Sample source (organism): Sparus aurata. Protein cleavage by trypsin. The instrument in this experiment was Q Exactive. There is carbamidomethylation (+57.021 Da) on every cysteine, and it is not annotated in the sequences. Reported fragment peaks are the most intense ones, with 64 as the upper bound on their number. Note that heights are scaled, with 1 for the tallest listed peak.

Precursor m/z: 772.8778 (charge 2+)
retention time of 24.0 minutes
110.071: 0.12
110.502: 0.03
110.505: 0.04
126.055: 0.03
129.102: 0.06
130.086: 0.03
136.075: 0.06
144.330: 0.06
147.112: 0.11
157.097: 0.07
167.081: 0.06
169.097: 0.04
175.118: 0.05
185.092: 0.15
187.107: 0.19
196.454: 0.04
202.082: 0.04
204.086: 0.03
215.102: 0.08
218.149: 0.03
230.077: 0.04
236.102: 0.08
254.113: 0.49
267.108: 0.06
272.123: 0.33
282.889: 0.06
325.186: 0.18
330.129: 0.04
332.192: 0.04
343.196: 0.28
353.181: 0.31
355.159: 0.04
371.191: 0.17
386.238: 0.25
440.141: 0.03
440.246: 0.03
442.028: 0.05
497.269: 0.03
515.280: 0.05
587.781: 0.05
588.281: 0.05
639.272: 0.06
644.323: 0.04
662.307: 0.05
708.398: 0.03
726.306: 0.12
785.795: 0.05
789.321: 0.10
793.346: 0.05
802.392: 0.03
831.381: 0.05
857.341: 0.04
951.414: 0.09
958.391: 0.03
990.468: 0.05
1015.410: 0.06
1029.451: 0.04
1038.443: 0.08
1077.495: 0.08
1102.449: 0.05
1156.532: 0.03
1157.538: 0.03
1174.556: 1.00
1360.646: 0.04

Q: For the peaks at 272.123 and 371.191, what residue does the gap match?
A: The observed gap, 99.068, agrees with the residue mass of valine (V), 99.068.

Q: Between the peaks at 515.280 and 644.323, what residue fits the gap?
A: Measured gap 129.043 versus residue mass 129.043: a match to glutamate (E).

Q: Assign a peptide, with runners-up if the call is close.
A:
1) PSSVPSSTSAEEPAAK [99%]

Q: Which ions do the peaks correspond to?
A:
129.102 → y(1)-H2O
130.086 → y(1)-NH3
147.112 → y(1)
157.097 → a(2)
167.081 → b(2)-H2O
169.097 → int PA
185.092 → b(2)
187.107 → int SV
218.149 → y(2)
254.113 → b(3)-H2O
272.123 → b(3)
330.129 → int AEE
343.196 → a(4)
353.181 → b(4)-H2O
371.191 → b(4)
386.238 → y(4)
497.269 → y(5)-H2O
515.280 → y(5)
587.781 → y(12) 2+
588.281 → y(12) 2+ isotope
644.323 → y(6)
802.392 → y(8)
990.468 → y(10)
1077.495 → y(11)
1157.538 → y(12)-NH3
1174.556 → y(12)
1360.646 → y(14)